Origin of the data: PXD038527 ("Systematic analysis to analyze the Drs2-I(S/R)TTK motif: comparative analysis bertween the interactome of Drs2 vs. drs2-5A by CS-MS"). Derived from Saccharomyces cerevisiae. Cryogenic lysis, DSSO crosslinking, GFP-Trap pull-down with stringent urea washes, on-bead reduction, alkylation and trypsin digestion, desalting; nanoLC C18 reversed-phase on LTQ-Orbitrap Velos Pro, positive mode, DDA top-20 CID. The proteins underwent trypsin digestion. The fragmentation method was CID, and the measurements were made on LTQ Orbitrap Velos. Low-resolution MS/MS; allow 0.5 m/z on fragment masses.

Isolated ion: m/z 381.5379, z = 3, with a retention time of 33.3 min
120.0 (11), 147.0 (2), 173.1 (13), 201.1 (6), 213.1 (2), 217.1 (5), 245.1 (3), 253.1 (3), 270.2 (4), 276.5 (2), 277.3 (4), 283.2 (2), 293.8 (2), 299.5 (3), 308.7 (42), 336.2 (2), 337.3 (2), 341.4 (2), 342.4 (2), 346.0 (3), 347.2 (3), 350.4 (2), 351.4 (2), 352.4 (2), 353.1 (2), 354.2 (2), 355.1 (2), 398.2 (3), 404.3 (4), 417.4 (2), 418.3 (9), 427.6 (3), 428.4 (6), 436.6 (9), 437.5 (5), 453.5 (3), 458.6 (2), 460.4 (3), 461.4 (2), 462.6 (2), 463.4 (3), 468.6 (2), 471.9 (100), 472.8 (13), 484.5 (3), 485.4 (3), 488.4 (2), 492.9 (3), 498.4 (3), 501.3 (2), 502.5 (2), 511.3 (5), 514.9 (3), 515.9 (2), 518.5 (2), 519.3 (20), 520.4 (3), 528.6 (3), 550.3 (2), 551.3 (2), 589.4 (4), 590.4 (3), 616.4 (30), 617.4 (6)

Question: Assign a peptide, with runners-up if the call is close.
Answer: SLSC(+57.02)AINHIK, 0.98

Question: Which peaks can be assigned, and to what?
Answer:
a2	173.1
b2	201.1
b3-H2O	270.2
y8++	471.9
y4	511.3
b5	519.3
b5 M+1	520.4

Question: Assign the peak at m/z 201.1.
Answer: Identity of m/z 201.1: b2 - the first 2 residues (SL), charge 1+.